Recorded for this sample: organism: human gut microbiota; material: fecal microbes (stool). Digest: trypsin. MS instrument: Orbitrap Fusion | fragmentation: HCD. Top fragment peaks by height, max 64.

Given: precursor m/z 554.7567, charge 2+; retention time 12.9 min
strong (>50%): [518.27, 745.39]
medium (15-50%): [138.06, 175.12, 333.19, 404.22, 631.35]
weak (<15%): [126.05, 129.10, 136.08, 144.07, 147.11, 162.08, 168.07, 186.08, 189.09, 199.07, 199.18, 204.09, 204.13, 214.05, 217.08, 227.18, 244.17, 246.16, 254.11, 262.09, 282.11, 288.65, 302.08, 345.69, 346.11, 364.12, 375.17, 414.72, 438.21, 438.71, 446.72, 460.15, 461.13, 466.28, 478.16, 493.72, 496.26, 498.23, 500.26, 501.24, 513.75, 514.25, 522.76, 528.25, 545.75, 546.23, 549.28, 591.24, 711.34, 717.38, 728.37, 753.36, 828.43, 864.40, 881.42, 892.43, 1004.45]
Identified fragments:
175.12  y1+ +R
246.16  y2+ +A
333.19  y3+ +S
404.22  y4+ +A
518.27  y5+ +N
631.35  y6+ +I
745.39  y7+ +N
892.43  y8+ +M(+15.99)
446.72  y8++
217.08  b2+ +DT
364.12  b3+ +M(+15.99)
478.16  b4+ +N
591.24  b5+ +I
500.26  y5-H2O+
501.24  y5-NH3+
728.37  y7-NH3+
828.43  y8-CH4SO+
414.72  y8-CH4SO++
438.21  y8-NH3++
199.07  b2-H2O+
346.11  b3-H2O+
460.15  b4-H2O+
461.13  b4-NH3+
189.09  a2+
522.76  parent-CH4SO++
545.75  parent-H2O++
262.09  int(M(+15.99)N)
375.17  int(M(+15.99)NI)
438.71  y8-NH3++ M+1
Call: DTM(+15.99)NINASAR (almost certain)
Mods: oxidation on M3; Elemental formula: C42H73N15O18S; Precursor mass error: +0.9 ppm; Cleavages seen: 8 of 9; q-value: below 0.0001; Order not shown by the fragments: D1-T2